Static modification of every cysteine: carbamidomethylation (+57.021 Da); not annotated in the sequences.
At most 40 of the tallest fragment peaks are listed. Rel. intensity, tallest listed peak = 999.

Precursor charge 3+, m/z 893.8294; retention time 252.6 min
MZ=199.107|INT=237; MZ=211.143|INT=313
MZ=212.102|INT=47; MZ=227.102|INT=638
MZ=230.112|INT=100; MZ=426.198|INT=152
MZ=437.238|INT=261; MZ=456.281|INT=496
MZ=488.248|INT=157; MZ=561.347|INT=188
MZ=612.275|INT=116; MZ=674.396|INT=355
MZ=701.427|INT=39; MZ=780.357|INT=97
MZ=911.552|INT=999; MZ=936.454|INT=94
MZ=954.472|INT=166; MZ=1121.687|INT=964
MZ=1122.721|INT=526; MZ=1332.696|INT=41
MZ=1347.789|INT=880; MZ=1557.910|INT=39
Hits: {"AASLPAEQWPAPLPEPLPIEAAGLLK": "45%", "AASLPAEQWPAPLPEPLPIEAAGILK": "45%"}
The I/L forms fit the peaks equally well.
Annotated peaks, assuming the first: [(199.107, "internal PE-CO"), (211.143, "internal LP"), (212.102, "b3-H2O"), (227.102, "internal PE"), (230.112, "b3"), (426.198, "internal PAEQ"), (437.238, "internal PLPE"), (456.281, "y9++"), (561.347, "y11++"), (612.275, "internal PAEQW"), (674.396, "y13++"), (701.427, "y7"), (911.552, "y9"), (936.454, "b9-H2O"), (954.472, "b9"), (1121.687, "y11"), (1332.696, "b13"), (1347.789, "y13"), (1557.910, "y15")]

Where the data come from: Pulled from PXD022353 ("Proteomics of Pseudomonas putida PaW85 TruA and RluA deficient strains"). Sample from Pseudomonas putida KT2440. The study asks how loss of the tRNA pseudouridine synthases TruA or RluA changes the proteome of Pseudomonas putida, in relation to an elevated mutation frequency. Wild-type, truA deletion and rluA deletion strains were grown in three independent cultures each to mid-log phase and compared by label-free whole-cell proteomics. For digestion, trypsin was used. MS/MS acquired on LTQ Orbitrap XL.